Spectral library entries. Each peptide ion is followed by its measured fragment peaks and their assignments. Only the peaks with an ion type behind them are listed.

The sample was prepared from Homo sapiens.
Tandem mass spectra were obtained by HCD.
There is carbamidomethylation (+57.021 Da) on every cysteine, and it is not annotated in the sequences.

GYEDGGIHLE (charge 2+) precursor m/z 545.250
[110.0728, 109] H immonium,
[136.0771, 481] Y immonium,
[148.0620, 20] y1,
[171.1145, 25] int(GI),
[193.0992, 999] a2,
[221.0943, 234] b2,
[223.1576, 40] int(IH-CO),
[251.1527, 120] int(IH),
[261.1464, 29] y2,
[308.1748, 22] int(GIH),
[350.1384, 19] b3,
[365.1966, 59] int(GGIH),
[398.2074, 301] y3,
[426.2023, 20] y8-H2O 2+,
[511.2926, 32] y4,
[568.3143, 37] y5,
[625.3365, 181] y6,
[722.3534, 85] y7-H2O,
[740.3641, 256] y7,
[851.3977, 132] y8-H2O,
[869.4080, 226] y8
Probability correct: 0.99

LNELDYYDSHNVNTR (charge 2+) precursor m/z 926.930
[110.0709, 109] H immonium,
[136.0758, 116] Y immonium,
[228.1341, 714] b2,
[244.0930, 344] int(NE),
[340.1512, 150] b3-NH3,
[357.1775, 999] b3,
[390.2078, 319] y3,
[472.2020, 144] int(NELD),
[568.2697, 199] b5-NH3,
[585.2923, 117] b5,
[603.3187, 436] y5,
[634.7837, 104] y10 2+,
[692.2929, 100] y11 2+,
[740.3714, 123] y6,
[748.8369, 302] y12 2+,
[827.4150, 616] y7,
[918.4047, 318] precursor-NH3 2+,
[918.9113, 421] precursor-NH3 2+ isotope,
[942.4274, 608] y8,
[1105.5062, 671] y9,
[1268.5692, 596] y10,
[1383.5969, 780] y11,
[1496.6676, 144] y12
Probability correct: 0.99

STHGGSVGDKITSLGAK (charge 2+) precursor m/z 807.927
[110.0717, 999] H immonium,
[129.1025, 751] y1-H2O,
[130.0866, 203] y1-NH3,
[147.1127, 354] y1,
[195.0889, 233] int(HG),
[201.1235, 187] y2-NH3,
[275.1721, 443] y3,
[308.1353, 143] b3-H2O,
[326.1452, 419] b3,
[383.1674, 168] b4,
[388.2573, 142] y4,
[440.1868, 165] b5,
[475.2876, 191] y5,
[527.2221, 187] b6,
[576.3393, 266] y6,
[608.2761, 146] b7-H2O,
[645.3546, 221] y14 2+,
[713.8871, 926] y15 2+,
[764.3997, 221] y16 2+,
[798.3453, 219] b9,
[798.9160, 246] precursor-H2O 2+,
[799.4067, 208] precursor-NH3 2+,
[817.5100, 219] y8,
[989.5678, 368] y10,
[1232.6782, 313] y13,
[1289.7081, 688] y14
Probability correct: 0.99

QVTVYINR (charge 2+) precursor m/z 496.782
[136.0762, 27] Y immonium,
[173.1290, 97] int(VT-CO),
[175.1198, 39] y1,
[183.1135, 125] int(VT-H2O),
[200.1401, 284] a2,
[201.1237, 62] int(VT),
[210.1245, 119] b2-H2O,
[211.1082, 42] b2-NH3,
[228.1350, 152] b2,
[289.1626, 111] y2,
[311.1727, 41] b3-H2O,
[312.1554, 122] b3-NH3,
[329.1823, 29] b3,
[402.2471, 211] y3,
[410.2422, 33] b4-H2O,
[411.2249, 117] b4-NH3,
[487.7764, 999] precursor-H2O 2+,
[565.3113, 745] y4,
[574.2941, 27] b5-NH3,
[664.3801, 185] y5,
[765.4278, 740] y6,
[864.4996, 29] y7
Probability correct: 0.99

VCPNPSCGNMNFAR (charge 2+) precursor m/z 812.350
[133.0435, 23] C(cam) immonium,
[175.1195, 86] y1,
[184.1086, 145] int(PN-CO),
[212.1032, 654] int(PN),
[232.1122, 117] a2,
[246.1564, 29] y2,
[258.0912, 23] int(CP),
[260.1068, 355] b2,
[327.1118, 15] int(PSC-H2O),
[345.1243, 16] int(PSC),
[372.1345, 66] int(CPN),
[393.2249, 34] y3,
[507.2681, 35] y4,
[577.2491, 56] y10 2+,
[638.3059, 23] y5,
[682.7945, 52] y12 2+,
[809.3753, 169] y7,
[969.3952, 139] y8,
[1056.4320, 121] y9,
[1136.4579, 53] y10-NH3,
[1153.4884, 999] y10,
[1267.5360, 74] y11,
[1347.5698, 28] y12-NH3,
[1364.5851, 647] y12
Probability correct: 0.99